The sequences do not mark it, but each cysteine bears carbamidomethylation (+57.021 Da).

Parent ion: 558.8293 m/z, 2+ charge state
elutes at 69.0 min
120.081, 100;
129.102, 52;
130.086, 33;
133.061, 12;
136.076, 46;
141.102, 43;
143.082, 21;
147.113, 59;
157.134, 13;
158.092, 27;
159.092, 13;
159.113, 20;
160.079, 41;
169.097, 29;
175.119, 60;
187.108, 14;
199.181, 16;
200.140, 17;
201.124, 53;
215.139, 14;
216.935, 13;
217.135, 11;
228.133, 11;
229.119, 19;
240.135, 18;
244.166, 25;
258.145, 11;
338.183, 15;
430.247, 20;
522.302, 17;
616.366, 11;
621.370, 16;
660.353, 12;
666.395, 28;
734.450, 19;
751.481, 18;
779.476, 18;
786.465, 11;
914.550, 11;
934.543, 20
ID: [Delta:H(2)C(2)]-RAELVALYR (fairly high)
Mods: an acetaldehyde adduct on the N-terminus
Theoretical neutral mass: 1115.6451 Da
Error: -1.0 ppm
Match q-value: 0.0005
Species: Proteus mirabilis
Stretches of unproven order: A2-E3
Fragment assignments:
136.08: immonium Y
158.09: y1-NH3
175.12: y1
240.14: b4-NH3^2+
338.18: y2
522.30: y4
621.37: y5
666.40: b6
734.45: y6
751.48: a7
779.48: b7
934.54: y8

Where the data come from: Species in the dataset: Candida albicans and Proteus mirabilis HI4320. Sample details: strain: HI4320; medium: KBM cell culture medium; treatment: none (unconditioned medium); time: 5 h. Proteolysis was carried out with trypsin. Note that the instrument was Q Exactive HF.